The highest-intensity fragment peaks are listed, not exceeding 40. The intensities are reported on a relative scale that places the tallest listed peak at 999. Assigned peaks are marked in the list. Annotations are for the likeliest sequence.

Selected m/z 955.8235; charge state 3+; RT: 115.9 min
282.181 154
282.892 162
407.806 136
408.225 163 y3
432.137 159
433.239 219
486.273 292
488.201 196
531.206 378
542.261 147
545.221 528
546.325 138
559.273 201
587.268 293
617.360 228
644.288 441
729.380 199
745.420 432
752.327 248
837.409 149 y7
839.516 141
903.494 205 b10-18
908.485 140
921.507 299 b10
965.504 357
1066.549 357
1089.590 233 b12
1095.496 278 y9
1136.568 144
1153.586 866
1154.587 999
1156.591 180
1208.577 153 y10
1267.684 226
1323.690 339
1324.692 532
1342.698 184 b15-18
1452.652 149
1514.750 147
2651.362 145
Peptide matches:
  VLGPGPAESIPAPSSPTVLEEDSVQFNK, probability 60%
  something unlisted, probability 40%

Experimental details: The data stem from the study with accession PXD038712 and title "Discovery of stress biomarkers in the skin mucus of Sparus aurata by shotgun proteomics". The sample was sourced from Sparus aurata. Peptides were generated by digestion with trypsin. Spectra were acquired on Q Exactive.